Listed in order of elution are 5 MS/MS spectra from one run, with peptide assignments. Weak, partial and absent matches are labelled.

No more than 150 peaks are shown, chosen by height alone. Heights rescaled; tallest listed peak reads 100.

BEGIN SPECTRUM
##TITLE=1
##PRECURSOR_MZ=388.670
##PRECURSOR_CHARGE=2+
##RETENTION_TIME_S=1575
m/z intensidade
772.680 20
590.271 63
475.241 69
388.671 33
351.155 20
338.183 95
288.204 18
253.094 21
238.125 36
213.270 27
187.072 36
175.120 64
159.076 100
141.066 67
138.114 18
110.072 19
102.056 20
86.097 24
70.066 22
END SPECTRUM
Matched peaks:
ion	m/z
y1 +R	175.120
y5	590.271
b2 +GE	187.072
y6-H2O(2+)	351.155
a2	159.076
p(2+)	388.671
imm E	102.056
Best match: GEGDGWR (more likely than not)

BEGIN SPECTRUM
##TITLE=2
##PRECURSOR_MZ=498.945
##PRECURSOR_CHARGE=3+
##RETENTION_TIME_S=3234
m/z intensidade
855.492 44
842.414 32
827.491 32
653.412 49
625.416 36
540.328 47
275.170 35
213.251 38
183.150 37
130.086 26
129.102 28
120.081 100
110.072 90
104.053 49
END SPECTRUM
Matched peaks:
ion	m/z
y3 +AGK	275.170
y8	842.414
b5	540.328
b6 +I	653.412
b8 +MA	855.492
y1-H2O	129.102
y1-NH3	130.086
b2-NH3(2+)	120.081
a6	625.416
a8	827.491
imm M	104.053
imm H	110.072
Best match: VRNIGIMAHIDAGK (highly likely)

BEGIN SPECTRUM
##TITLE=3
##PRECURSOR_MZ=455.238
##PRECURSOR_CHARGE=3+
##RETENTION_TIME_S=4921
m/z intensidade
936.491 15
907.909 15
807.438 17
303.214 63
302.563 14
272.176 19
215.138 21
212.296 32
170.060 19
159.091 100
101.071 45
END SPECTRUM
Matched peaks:
ion	m/z
y2 +KR	303.214
y6	807.438
y7 +E	936.491
a2	101.071
imm W	159.091
Best match: GAWLEFEIDKR (highly likely)

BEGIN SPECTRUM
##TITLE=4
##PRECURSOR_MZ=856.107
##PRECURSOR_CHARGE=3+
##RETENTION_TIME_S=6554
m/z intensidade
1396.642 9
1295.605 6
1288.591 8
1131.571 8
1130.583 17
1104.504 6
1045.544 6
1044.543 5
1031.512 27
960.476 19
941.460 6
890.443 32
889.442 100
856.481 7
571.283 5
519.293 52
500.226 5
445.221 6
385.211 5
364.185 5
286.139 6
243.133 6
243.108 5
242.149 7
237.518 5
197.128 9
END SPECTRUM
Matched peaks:
ion	m/z
y8	889.442
y8(2+)	445.221
y9 +R	1045.544
b13	1295.605
b20-H2O(2+)	1044.543
y8+i	890.443
Best match: FLAEM(ox)GTTGRGTGILRETTPNATR (about even)

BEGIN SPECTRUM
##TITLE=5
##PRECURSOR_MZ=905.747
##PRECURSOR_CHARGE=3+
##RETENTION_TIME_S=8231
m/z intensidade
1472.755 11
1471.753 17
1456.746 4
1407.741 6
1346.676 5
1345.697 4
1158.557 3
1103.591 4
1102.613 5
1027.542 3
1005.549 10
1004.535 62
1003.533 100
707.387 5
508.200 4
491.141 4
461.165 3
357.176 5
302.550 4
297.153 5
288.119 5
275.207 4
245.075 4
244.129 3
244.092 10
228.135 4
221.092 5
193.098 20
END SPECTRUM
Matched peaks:
ion	m/z
y2 +KK	275.207
y8	1027.542
y12	1471.753
b2 +GY	221.092
b5 +TDA	508.200
y12-CH4SO	1407.741
a2	193.098
int. TDA	288.119
int. MDDE	491.141
y12+i	1472.755
Best match: GYTDAVMDDEFPLSM(ox)FFETLDKK (about even)

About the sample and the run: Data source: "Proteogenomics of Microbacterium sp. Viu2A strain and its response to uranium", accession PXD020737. Organism: Microbacterium sp. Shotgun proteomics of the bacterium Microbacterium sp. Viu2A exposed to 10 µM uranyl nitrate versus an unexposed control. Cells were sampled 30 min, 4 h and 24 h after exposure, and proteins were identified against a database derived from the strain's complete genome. Recorded for this sample: strain: Viu2A. Cleavage enzyme: trypsin. What were the spectra measured on? Q Exactive HF.